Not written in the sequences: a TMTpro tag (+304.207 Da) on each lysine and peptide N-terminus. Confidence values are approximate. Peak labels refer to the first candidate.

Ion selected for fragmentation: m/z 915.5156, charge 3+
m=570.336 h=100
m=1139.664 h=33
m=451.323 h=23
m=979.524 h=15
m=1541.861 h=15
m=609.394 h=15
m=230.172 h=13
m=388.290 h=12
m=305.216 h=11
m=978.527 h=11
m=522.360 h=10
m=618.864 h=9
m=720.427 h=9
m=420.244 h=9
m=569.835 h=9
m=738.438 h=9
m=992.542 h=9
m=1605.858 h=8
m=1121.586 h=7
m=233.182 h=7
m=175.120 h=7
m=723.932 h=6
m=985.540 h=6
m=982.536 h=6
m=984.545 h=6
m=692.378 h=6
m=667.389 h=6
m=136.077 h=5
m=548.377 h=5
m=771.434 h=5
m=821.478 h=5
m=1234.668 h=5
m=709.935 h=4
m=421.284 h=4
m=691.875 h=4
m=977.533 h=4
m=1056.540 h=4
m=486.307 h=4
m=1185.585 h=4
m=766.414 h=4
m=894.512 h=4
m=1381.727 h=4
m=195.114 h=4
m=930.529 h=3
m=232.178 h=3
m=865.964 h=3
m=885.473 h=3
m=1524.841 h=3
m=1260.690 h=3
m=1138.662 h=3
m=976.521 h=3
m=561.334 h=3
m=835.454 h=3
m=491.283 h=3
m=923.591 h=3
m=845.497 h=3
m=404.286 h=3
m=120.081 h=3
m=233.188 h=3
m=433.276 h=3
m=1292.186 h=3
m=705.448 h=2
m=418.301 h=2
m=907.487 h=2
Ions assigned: {"y1 +K": 451.323, "y2 +A": 522.360, "y3 +S": 609.394, "y4 +E": 738.438, "y5 +M[+15.9949]": 885.473, "y7 +GN": 1056.540, "y8 +E": 1185.585, "y12": 1605.858, "b1 +D": 420.244, "b2 +A": 491.283, "b3 +K": 923.591, "b5 +TD": 1139.664, "b5^2+": 570.336, "b6^2+ +P": 618.864, "b7^2+ +P": 667.389, "b8^2+ +I": 723.932, "b12^2+": 930.529, "y4-H2O": 720.427, "y5-CH4SO": 821.478, "y7-CH4SO": 992.542, "y8-CH4SO": 1121.586, "y9-CH4SO": 1234.668, "y12-CH4SO": 1541.861, "b5-H2O^2+": 561.334, "int. PP": 195.114, "int. PPII": 421.284, "cleaved tag": 305.216}
First choice: DAKTDPPIIEGNM[+15.9949]ESAK
Estimated probability: 0.90
PTMs: oxidation on M13
Formula: C100[13C]21H201N23[15N]6O39S
Monoisotopic mass: 2743.4884 Da
Explained intensity: 63%
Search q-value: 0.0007
Protein match: Contactin-1 (Cntn1, P12960)
Protein positions: 653-669
Order taken from the database: T4-D5, G11-N12

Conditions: Species: Mus musculus. The sample: run type: fraction series; material: cerebellum; fraction: 64. Protease for the digest: trypsin. Tandem mass spectra were obtained on Orbitrap Exploris 480 by means of HCD fragmentation.